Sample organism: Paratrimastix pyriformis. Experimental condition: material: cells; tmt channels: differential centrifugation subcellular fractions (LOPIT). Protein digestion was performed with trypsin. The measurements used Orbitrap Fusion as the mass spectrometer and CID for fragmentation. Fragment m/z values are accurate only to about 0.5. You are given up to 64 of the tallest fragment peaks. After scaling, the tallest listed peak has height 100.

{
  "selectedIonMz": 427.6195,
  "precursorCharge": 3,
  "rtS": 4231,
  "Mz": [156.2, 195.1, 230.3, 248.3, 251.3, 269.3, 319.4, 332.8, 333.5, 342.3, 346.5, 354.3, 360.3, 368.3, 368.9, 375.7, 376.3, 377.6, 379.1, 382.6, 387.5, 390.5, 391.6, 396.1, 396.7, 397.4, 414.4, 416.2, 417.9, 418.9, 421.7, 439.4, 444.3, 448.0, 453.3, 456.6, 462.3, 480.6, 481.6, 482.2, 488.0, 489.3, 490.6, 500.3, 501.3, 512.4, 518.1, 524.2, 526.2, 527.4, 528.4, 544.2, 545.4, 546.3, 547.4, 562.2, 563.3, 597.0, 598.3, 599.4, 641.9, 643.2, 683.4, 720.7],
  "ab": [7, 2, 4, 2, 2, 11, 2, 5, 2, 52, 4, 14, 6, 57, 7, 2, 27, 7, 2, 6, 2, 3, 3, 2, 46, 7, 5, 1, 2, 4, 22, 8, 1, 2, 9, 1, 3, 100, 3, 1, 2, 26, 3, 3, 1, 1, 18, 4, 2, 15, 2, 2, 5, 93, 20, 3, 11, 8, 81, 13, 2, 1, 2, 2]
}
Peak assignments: 342.3 is y4++ | 368.3 is b5++ | 376.3 is y1 | 396.7 is b6++ | 421.7 is p-H2O+++ | 453.3 is b7++ | 489.3 is y2 | 527.4 is b3 | 546.3 is y3 | 547.4 is y3 iso1 | 598.3 is b4 | 599.4 is b4 iso1 | 683.4 is y4
ID: (tmt)-ALIAHGLK(tmt) (prob. 99%)
Formula: C54[13C]8H107N13[15N]2O13
Theoretical neutral mass: 1279.8382 Da
Error: -1.2 ppm
Explained intensity: 60%
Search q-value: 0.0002
Protein match: Ankyrin repeat protein (PAPYR_10338, A0ABQ8U654)
Protein's organism: Paratrimastix pyriformis
Neutral mass: 1279.837 Da
Stretches of unproven order: A1-I3